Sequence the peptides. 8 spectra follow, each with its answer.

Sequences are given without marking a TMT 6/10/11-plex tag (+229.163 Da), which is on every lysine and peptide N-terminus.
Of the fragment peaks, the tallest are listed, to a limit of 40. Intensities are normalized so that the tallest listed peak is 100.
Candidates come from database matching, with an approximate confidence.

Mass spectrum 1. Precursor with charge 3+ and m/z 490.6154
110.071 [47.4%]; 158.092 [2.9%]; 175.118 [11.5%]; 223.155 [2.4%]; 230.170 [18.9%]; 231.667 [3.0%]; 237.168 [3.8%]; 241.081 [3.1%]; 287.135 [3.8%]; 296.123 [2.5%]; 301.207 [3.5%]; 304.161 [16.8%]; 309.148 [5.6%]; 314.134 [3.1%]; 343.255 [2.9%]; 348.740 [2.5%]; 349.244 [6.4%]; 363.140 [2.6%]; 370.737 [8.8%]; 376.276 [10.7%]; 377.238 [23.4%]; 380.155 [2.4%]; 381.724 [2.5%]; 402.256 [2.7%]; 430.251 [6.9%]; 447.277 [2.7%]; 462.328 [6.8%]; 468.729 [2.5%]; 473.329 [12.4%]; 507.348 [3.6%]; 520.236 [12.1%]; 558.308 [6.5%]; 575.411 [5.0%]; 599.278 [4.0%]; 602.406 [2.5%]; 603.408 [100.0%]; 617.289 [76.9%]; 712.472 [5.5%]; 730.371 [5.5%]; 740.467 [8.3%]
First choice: FILHIPSEER
P(correct): 99%
Cleavages seen: 7 of 9
Fragment ions:
603.408,b3
617.289,y5
110.071,imm(H)
377.238,b1
230.170,whole tag
304.161,y2
520.236,y4
175.118,y1
370.737,b4^2+
740.467,b4
462.328,a2
349.244,a1
309.148,y5^2+
712.472,a4
730.371,y6
575.411,a3
599.278,y5-H2O
287.135,y2-NH3
314.134,int PSE
158.092,y1-NH3
296.123,int PSE-H2O

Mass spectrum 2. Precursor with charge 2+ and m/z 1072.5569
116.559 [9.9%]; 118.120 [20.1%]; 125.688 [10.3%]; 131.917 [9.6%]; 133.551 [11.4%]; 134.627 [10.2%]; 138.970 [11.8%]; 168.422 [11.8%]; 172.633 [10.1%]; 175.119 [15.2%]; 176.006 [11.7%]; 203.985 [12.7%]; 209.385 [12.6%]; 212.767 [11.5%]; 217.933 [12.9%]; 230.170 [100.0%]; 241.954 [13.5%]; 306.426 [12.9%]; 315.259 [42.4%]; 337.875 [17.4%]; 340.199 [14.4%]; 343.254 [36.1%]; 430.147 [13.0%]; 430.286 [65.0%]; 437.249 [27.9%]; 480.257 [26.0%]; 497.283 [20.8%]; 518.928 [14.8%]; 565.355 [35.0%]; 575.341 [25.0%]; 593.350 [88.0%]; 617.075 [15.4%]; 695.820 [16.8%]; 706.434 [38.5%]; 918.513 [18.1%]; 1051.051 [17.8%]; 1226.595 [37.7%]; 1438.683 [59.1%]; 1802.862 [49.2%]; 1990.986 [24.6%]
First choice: ISYIPDEEVSSPTPPQR
P(correct): 90%
Cleavages seen: 7 of 16
Fragment ions:
230.170,whole tag
593.350,b3
430.286,b2
1438.683,y13
315.259,a1
706.434,b4
1226.595,y11
343.254,b1
565.355,a3
480.257,y4-NH3
575.341,b3-H2O
497.283,y4
918.513,b6
175.119,y1

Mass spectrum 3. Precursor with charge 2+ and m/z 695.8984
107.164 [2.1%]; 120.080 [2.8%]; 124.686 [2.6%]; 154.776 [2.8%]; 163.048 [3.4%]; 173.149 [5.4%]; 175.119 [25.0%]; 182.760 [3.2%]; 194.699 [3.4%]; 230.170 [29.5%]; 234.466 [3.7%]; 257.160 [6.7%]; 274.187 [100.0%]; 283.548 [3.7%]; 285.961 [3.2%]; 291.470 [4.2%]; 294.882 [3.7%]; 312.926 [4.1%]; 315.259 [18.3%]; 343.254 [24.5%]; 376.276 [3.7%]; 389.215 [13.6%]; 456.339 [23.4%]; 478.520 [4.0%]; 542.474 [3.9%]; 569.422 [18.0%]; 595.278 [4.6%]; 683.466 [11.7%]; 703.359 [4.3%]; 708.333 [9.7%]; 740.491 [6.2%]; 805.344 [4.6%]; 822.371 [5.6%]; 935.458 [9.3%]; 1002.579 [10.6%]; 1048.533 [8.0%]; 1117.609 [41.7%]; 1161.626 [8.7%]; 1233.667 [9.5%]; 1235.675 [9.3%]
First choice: LLLNGFDDVR
P(correct): 99%
Cleavages seen: 8 of 9
Fragment ions:
274.187,y2
1117.609,b8
230.170,whole tag
175.119,y1
343.254,b1
456.339,b2
315.259,a1
569.422,b3
389.215,y3
683.466,b4
1002.579,b7
708.333,y6
935.458,y8
1048.533,y9
257.160,y2-NH3
740.491,b5
822.371,y7
805.344,y7-NH3
120.080,imm(F)

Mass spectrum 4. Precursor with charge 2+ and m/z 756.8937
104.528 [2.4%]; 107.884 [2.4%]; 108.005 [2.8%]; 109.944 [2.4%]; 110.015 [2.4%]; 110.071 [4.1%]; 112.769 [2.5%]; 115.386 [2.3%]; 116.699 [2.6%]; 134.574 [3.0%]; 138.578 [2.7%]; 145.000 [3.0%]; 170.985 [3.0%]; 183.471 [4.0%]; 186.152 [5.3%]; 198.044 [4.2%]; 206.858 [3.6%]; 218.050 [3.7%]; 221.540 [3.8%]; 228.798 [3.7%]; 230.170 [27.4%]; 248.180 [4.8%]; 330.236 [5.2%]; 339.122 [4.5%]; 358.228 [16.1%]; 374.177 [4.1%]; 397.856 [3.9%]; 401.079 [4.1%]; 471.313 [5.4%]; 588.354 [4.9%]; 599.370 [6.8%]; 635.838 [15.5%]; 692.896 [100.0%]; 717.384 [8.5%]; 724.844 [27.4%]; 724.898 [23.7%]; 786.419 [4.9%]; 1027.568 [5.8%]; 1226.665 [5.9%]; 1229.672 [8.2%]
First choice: QLQM[Oxidation]DEM[Oxidation]K
P(correct): 90%
Cleavages seen: 3 of 7
Fragment ions:
230.170,whole tag
724.898,precursor-CH4SO^2+
358.228,b1
599.370,b3
471.313,b2
330.236,a1
588.354,y3-CH4SO

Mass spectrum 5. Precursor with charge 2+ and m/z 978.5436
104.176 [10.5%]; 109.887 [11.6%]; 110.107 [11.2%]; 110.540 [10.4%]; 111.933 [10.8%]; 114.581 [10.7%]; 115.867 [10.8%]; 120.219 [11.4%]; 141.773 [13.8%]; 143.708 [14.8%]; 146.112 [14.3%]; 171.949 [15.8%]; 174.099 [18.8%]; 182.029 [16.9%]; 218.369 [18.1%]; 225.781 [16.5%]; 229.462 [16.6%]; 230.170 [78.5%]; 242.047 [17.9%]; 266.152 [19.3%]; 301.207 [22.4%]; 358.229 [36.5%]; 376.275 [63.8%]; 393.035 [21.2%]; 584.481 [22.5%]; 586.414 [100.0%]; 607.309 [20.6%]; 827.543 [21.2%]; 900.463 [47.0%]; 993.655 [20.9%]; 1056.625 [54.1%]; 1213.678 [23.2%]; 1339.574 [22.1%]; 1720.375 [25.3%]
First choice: AGPSTQEPGSQTPLK
P(correct): 90%
Cleavages seen: 5 of 14
Fragment ions:
586.414,y3
230.170,whole tag
376.275,y1
1056.625,y8
900.463,b7
358.229,b2
301.207,b1

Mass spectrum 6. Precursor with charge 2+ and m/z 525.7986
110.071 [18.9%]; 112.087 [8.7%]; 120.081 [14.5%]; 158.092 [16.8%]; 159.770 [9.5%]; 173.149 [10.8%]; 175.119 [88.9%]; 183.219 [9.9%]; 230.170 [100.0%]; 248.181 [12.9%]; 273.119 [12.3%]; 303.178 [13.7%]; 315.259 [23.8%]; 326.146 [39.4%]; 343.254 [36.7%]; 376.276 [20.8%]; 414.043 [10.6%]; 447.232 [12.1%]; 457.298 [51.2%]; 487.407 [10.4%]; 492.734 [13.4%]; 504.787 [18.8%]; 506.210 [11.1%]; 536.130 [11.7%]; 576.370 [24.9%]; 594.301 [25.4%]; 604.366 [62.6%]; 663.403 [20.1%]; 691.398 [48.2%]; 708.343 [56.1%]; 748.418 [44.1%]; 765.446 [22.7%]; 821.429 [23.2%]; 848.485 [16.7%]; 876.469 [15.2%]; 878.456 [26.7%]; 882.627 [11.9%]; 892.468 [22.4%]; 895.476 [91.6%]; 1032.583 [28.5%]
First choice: LNFSGQR
P(correct): 99%
Cleavages seen: 6 of 6
Fragment ions:
230.170,whole tag
175.119,y1
604.366,b3
708.343,y6
457.298,b2
691.398,b4
748.418,b5
343.254,b1
594.301,y5
576.370,a3
315.259,a1
663.403,a4
158.092,y1-NH3
848.485,a6
876.469,b6
120.081,imm(F)
303.178,y2
273.119,int SGQ
447.232,y4
112.087,imm(R-NH3)

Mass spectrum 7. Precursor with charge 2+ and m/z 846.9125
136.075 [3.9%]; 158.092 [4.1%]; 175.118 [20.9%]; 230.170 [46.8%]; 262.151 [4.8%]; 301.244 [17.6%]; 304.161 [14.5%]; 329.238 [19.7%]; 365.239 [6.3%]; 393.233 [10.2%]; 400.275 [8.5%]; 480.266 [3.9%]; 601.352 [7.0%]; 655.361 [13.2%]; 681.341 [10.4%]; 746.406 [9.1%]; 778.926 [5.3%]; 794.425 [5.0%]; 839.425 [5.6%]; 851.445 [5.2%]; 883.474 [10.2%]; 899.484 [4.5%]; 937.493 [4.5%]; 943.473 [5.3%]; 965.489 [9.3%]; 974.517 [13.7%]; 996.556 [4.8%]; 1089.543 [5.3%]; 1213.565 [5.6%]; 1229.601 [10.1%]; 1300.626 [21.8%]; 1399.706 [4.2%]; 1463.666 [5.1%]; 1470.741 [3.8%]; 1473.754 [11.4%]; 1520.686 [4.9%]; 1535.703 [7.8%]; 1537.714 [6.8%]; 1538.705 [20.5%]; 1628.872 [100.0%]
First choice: YSSNLGNFNYER
P(correct): 99%
Cleavages seen: 8 of 11
Fragment ions:
230.170,whole tag
175.118,y1
304.161,y2
681.341,b4
393.233,b1
965.489,b7
365.239,a1
1213.565,y10
851.445,b6
794.425,b5
937.493,a7
158.092,y1-NH3
136.075,imm(Y)
480.266,b2

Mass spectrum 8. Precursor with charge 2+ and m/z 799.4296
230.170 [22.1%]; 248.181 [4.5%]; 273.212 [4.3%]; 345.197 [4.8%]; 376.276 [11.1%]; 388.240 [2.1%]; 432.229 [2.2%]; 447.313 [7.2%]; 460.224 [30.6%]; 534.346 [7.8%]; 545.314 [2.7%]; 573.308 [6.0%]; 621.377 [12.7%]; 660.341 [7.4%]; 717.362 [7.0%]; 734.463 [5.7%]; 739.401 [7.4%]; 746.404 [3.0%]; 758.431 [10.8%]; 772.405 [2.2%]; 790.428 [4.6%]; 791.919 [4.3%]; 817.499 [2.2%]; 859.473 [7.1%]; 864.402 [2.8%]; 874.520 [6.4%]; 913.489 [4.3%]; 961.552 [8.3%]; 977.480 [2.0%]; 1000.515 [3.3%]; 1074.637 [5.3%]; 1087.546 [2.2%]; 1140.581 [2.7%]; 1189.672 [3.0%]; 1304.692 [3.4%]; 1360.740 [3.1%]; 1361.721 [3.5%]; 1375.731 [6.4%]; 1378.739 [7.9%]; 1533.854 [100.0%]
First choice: DDISGM[Oxidation]ISSAK
P(correct): 99%
Cleavages seen: 10 of 10
Fragment ions:
460.224,b2
230.170,whole tag
621.377,y4
376.276,y1
961.552,y8-CH4SO
534.346,y3
660.341,b4
447.313,y2
717.362,b5
874.520,y7-CH4SO
573.308,b3
734.463,y5
1074.637,y9-CH4SO
345.197,b1
790.428,precursor-H2O^2+
913.489,b7-CH4SO
1000.515,b8-CH4SO
864.402,b6
545.314,a3
1087.546,b9-CH4SO
817.499,y6-CH4SO
432.229,a2
977.480,b7

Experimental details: The sample comes from Canis lupus familiaris. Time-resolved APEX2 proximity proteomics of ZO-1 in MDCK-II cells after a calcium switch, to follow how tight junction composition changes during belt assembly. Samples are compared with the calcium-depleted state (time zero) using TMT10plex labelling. Digestion enzyme: trypsin. Recorded on Orbitrap Fusion Lumos.